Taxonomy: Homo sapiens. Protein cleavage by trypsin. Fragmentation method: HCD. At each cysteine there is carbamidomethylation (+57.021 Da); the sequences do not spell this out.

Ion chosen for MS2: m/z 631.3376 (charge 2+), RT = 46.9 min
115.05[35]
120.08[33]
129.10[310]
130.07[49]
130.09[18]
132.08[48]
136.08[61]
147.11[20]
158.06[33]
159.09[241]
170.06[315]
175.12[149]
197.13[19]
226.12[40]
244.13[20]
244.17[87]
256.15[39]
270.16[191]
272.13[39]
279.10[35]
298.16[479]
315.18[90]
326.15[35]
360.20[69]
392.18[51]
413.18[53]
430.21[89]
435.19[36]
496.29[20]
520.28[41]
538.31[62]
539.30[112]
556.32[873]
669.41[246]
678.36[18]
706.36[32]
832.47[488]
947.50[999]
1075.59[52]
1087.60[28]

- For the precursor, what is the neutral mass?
  Mass (neutral) 1260.661 Da, computed as (m/z − 1.00728) × 2.

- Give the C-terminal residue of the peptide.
  Arginine [R].

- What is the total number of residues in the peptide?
  Residue count: 10.

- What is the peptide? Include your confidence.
  WKDYLPVGQR
Probability correct: 99%

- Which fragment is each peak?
  136.08: imm Y
159.09: imm W
175.12: y1+
197.13: int(PV)
244.13: int(KD)
279.10: int(DY)
298.16: b2-NH3+
315.18: b2+
360.20: y3+
392.18: int(DYL)
413.18: b3-NH3+
430.21: b3+
520.28: int(KDYL)
539.30: y5-NH3+
556.32: y5+
669.41: y6+
678.36: a5+
706.36: b5+
832.47: y7+
947.50: y8+
1075.59: y9+